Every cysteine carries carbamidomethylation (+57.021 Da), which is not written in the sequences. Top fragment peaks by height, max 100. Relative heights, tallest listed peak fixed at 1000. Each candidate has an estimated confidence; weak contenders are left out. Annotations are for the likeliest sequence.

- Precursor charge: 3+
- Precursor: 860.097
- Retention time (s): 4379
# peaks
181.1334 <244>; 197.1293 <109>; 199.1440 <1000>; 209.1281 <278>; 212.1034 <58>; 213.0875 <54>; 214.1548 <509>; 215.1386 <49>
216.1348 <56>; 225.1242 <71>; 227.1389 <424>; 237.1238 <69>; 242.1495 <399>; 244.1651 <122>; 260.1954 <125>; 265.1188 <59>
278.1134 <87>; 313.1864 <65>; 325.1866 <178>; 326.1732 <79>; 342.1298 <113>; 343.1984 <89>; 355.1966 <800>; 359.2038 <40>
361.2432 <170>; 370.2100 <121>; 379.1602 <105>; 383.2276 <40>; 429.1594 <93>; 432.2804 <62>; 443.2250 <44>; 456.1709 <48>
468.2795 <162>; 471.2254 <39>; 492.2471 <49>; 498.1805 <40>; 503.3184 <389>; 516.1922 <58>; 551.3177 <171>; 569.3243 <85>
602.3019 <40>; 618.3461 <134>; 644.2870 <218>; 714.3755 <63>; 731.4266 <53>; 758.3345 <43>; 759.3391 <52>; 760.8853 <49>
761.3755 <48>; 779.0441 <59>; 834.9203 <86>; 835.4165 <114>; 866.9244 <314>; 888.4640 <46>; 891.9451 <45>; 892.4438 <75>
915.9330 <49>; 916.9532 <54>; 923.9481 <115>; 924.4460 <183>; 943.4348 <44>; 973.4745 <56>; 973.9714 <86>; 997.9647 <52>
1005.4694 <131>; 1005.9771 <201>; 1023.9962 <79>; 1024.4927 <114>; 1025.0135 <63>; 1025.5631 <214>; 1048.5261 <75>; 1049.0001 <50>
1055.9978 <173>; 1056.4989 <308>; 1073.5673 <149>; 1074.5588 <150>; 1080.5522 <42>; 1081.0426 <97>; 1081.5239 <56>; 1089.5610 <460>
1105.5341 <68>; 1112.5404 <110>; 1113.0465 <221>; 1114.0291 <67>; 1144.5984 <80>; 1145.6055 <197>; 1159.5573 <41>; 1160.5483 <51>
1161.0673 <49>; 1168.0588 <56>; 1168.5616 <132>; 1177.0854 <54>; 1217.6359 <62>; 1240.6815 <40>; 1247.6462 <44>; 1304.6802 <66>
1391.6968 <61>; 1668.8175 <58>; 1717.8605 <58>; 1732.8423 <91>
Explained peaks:
mz,ion
260.20,y2 +LK
361.24,y3 +T
432.28,y4 +A
503.32,y5 +A
618.35,y6 +D
731.43,y7 +I
1089.56,y10 +PNM[+15.9949]
1217.64,y11 +K
1304.68,y12 +S
1391.70,y13 +S
760.89,y14++ +E
1732.84,y16 +PD
866.92,y16++
923.95,y17++ +N
1005.47,y18++ +Y
1056.00,y19++ +T
1112.54,y20++ +L
227.14,b2 +[+42.0106]-AI
355.20,b3 +Q
468.28,b4 +L
569.32,b5 +T
1025.56,y10-CH4SO
1240.68,y12-CH4SO
834.92,y16-CH4SO++
891.95,y17-CH4SO++
973.47,y18-CH4SO++
1024.00,y19-CH4SO++
1168.06,y21-NH3++
209.13,b2-H2O
551.32,b5-H2O
714.38,b6-H2O
199.14,a2
197.13,internal LT-H2O
212.10,internal NP
213.09,internal PD
214.15,internal IQ-CO
215.14,internal LT
216.13,internal SK
237.12,internal TY-CO
242.15,internal IQ
265.12,internal TY
278.11,internal YN
313.19,internal SKP
325.19,internal QLT-H2O
342.13,internal PDE
343.20,internal QLT
379.16,internal TYN
429.16,internal PDES
456.17,internal NPDE
492.25,internal LTYN
516.19,internal PDESS
644.29,internal PDESSK
835.42,y16-CH4SO++ iso1
892.44,y17-CH4SO++ iso1
924.45,y17++ iso1
973.97,y18-CH4SO++ iso1
1005.98,y18++ iso1
1024.49,y19-CH4SO++ iso1
1056.50,y19++ iso1
1113.05,y20++ iso1
1168.56,y21-NH3++ iso1
Ranking:
#1 [+42.0106]-AIQLTYNPDESSKPNM[+15.9949]IDAATLK	0.85
Monoisotopic mass: 2577.2632 Da
Explained intensity: 78%
Bonds covered: 17 of 22
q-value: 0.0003
Source protein: Fibrinogen gamma chain (FGG, P02679)
Residues: 89-111
Observed mass: 2577.269 Da
Residues the ladder does not order: A1-I2, P8-D9, P14-M16, L22-K23

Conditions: The sample derives from Homo sapiens. Experimental condition: material: wound fluid; clinical group: fingertip amputation wound; treatment: silicone finger cap. Peptides were produced with trypsin as the protease. MS used: Q Exactive HF.